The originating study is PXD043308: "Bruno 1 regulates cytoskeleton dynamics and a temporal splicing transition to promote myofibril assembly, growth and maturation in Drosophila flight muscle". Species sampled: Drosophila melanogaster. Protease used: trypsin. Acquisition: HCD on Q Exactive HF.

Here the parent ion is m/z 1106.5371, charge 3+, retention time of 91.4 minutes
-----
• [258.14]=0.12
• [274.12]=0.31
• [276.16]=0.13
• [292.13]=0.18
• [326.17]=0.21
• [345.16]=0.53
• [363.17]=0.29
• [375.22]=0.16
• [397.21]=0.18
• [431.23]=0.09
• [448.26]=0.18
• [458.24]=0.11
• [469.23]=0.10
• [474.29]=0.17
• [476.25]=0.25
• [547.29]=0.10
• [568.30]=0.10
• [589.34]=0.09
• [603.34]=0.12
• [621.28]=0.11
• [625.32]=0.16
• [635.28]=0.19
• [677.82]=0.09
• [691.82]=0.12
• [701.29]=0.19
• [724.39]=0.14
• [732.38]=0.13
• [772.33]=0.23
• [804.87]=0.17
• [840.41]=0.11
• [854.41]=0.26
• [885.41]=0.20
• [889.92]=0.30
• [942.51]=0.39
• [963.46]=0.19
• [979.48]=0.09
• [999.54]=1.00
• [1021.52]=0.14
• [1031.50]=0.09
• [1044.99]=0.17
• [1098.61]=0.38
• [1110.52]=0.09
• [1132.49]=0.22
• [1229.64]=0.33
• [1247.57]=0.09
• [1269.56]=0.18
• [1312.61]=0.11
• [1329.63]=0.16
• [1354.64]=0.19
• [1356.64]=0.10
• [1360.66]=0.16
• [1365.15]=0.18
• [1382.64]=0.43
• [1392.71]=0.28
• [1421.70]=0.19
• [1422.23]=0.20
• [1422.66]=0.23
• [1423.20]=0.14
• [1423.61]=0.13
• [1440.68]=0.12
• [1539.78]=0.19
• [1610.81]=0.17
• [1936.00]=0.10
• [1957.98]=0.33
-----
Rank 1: GFSAILAGDYDHLPEVAFYMVGPIEEVVEK, carrying a sodium ion in place of a proton (+21.982 Da) at an undetermined site
Chance of being right: 0.90
Fragment ions: 999.54 -> y9, 345.16 -> b4-H2O, 1382.64 -> b13, 942.51 -> y8, 1098.61 -> y10, 1229.64 -> y11, 274.12 -> b3-H2O, 889.92 -> b17(2+), 363.17 -> b4, 1392.71 -> y12, 854.41 -> b9, 476.25 -> b5, 1422.66 -> b26(2+), 1132.49 -> b11, 326.17 -> internal PEV, 1421.70 -> y25(2+), 1354.64 -> a13, 635.28 -> b12(2+), 1539.78 -> y13, 963.46 -> b18(2+), 292.13 -> b3, 448.26 -> a5, 1269.56 -> b12, 397.21 -> internal PEVA, 1365.15 -> y24(2+), 474.29 -> y4, 804.87 -> b15(2+), 1044.99 -> b19(2+), 1610.81 -> y14, 1329.63 -> y23(2+), 375.22 -> y3, 276.16 -> y2, 732.38 -> y6, 258.14 -> y2-H2O, 603.34 -> y5, 691.82 -> b13(2+), 458.24 -> b5-H2O, 1936.00 -> y17, 1356.64 -> y24-NH3(2+), 568.30 -> internal PIEEV, 469.23 -> internal PIEE, 589.34 -> b6, 1110.52 -> b20(2+)